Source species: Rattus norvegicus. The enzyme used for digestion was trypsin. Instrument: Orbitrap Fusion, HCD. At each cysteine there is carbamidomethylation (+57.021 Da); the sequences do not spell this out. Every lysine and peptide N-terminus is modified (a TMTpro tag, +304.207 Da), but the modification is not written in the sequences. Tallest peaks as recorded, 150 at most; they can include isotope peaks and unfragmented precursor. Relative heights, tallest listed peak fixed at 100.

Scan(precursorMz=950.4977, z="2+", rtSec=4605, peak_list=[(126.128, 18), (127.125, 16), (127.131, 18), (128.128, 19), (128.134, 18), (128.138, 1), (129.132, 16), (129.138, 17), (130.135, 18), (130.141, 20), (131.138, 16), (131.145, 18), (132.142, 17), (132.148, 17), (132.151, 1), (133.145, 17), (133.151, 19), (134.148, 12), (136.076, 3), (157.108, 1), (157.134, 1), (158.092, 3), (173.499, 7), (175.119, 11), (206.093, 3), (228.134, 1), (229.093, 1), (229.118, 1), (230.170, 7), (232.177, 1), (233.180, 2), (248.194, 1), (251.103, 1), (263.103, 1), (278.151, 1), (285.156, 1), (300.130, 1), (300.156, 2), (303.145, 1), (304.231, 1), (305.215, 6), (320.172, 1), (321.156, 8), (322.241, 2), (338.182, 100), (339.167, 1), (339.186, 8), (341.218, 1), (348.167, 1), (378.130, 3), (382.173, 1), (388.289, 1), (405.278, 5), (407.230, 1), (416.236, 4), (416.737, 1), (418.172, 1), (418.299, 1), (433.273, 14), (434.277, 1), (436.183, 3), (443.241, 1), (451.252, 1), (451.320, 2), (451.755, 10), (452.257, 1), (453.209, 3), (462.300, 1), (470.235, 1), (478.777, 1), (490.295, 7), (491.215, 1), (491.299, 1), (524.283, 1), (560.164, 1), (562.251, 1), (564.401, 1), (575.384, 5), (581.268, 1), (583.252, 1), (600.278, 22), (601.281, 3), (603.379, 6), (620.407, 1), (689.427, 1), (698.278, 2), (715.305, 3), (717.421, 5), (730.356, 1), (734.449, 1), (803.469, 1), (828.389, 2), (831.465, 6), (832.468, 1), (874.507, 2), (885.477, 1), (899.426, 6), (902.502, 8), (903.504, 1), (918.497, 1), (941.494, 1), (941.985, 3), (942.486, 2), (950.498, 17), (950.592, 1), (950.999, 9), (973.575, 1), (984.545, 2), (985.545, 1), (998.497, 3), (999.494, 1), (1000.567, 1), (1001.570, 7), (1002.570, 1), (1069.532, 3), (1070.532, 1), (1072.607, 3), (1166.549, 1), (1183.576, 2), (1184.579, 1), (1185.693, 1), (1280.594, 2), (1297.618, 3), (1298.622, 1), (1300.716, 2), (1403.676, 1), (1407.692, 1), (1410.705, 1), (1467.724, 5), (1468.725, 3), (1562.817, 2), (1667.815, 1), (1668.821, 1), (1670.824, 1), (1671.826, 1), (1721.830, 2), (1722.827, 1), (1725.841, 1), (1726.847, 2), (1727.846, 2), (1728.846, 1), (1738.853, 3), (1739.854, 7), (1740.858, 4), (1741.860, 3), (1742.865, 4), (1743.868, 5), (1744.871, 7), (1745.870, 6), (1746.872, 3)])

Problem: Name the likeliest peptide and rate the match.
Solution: QGLNNAVALDFDYR (99%)

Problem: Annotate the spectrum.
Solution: 126.128 -> tag reporter, 127.125 -> tag reporter, 127.131 -> tag reporter, 128.128 -> tag reporter, 128.134 -> tag reporter, 128.138 -> tag reporter, 129.132 -> tag reporter, 129.138 -> tag reporter, 130.135 -> tag reporter, 130.141 -> tag reporter, 131.138 -> tag reporter, 131.145 -> tag reporter, 132.142 -> tag reporter, 132.148 -> tag reporter, 132.151 -> tag reporter, 133.145 -> tag reporter, 133.151 -> tag reporter, 134.148 -> tag reporter, 136.076 -> Y immonium, 157.108 -> y1-H2O, 158.092 -> y1-NH3, 175.119 -> y1, 228.134 -> internal-LN, 229.093 -> internal-NN, 229.118 -> internal-LD, 263.103 -> internal-DF, 285.156 -> internal-GLN, 300.130 -> internal-NNA, 300.156 -> internal-ALD, 305.215 -> cleaved tag, 320.172 -> y2-H2O, 321.156 -> y2-NH3, 338.182 -> y2, 339.186 -> y2 iso1, 378.130 -> internal-DFD, 405.278 -> a1, 433.273 -> b1, 434.277 -> b1 iso1, 436.183 -> y3-NH3, 453.209 -> y3, 462.300 -> a2, 490.295 -> b2, 491.215 -> internal-LDFD, 491.299 -> b2 iso1, 575.384 -> a3, 583.252 -> y4-NH3, 600.278 -> y4, 601.281 -> y4 iso1, 603.379 -> b3, 689.427 -> a4, 698.278 -> y5-NH3, 715.305 -> y5, 717.421 -> b4, 803.469 -> a5, 828.389 -> y6, 831.465 -> b5, 832.468 -> b5 iso1, 874.507 -> a6, 885.477 -> b6-NH3, 899.426 -> y7, 902.502 -> b6, 903.504 -> b6 iso1, 941.494 -> p-H2O++, 941.985 -> p-NH3++, 942.486 -> p-NH3++ iso1, 950.498 -> p++, 950.999 -> p++ iso1, 973.575 -> a7, 984.545 -> b7-NH3, 985.545 -> b7-NH3 iso1, 998.497 -> y8, 999.494 -> y8 iso1, 1001.570 -> b7, 1002.570 -> b7 iso1, 1069.532 -> y9, 1070.532 -> y9 iso1, 1072.607 -> b8, 1166.549 -> y10-NH3, 1183.576 -> y10, 1184.579 -> y10 iso1, 1185.693 -> b9, 1280.594 -> y11-NH3, 1297.618 -> y11, 1298.622 -> y11 iso1, 1300.716 -> b10, 1410.705 -> y12, 1467.724 -> y13, 1468.725 -> y13 iso1, 1562.817 -> b12